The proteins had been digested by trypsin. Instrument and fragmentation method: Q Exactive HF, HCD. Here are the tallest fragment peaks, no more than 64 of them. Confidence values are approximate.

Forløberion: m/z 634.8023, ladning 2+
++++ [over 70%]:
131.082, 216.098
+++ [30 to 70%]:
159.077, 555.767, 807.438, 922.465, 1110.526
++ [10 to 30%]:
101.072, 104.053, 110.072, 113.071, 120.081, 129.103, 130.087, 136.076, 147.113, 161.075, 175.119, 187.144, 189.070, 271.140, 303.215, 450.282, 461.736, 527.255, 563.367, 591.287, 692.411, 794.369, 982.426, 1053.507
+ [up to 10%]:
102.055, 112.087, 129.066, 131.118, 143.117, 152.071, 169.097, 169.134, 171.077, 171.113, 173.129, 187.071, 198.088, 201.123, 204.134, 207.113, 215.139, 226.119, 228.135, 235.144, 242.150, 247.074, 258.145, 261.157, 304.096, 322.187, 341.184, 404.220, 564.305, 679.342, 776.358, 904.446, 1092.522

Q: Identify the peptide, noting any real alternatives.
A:
* SAGMDDELFRK | near certain, 99%

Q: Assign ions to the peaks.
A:
  147.11 y1
  303.22 y2
  450.28 y3
  563.37 y4
  692.41 y5
  807.44 y6
  404.22 y6^2+
  922.47 y7
  461.74 y7^2+
  1053.51 y8
  527.26 y8^2+
  1110.53 y9
  555.77 y9^2+
  591.29 y10^2+
  159.08 b2
  216.10 b3
  129.10 y1-18
  130.09 y1-17
  904.45 y7-18
  1092.52 y9-18
  198.09 b3-18
  131.08 a2
  101.07 int AG-28
  129.07 int AG
  161.08 int GM-28
  189.07 int GM
  247.07 int MD
  304.10 int GMD
  102.06 imm E
  104.05 imm M
  112.09 imm R-17
  120.08 imm F